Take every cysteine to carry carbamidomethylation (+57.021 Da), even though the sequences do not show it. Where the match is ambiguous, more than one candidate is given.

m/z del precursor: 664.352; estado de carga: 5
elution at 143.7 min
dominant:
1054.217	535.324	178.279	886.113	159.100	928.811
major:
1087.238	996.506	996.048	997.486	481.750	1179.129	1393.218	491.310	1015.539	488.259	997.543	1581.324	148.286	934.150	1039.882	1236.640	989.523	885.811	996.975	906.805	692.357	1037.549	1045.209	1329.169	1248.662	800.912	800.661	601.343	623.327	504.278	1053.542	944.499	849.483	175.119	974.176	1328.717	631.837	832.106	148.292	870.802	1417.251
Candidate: AVSLFSLNDPALSPEIPPAHSPVHSHLSLER
Assignment confidence: fairly high, 90%
Formula: C149H233N41O45
Intensity explained: 39%
Bonds covered: 8 of 30
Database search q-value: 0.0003
From protein: Signal-induced proliferation-associated 1-like protein 3 (Sipa1l3, G3X9J0)
Position in protein: 1660-1690
Taxon: Mus musculus
Precursor neutral mass: 3316.724 Da
Order taken from the database: A1-F5, S6-N8, D9-H20, S21-V23, S25-H26, S28-E30
Annotation: y1 175.119, y4 504.278, z1 159.100, z4 488.259, z5 601.343, z8++ 481.750, z11++ 623.327, z26+++ 928.811, c5 535.324, c8 849.483, c20++ 1037.549, c23++ 1179.129, c24+++ 832.106, c26+++ 906.805, c27+++ 944.499, c30+++ 1054.217

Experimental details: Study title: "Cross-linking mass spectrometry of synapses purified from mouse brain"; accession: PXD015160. Taxon: Mus musculus. Digest: trypsin. For these measurements the instrument was LTQ Orbitrap and fragmentation was done by ETD.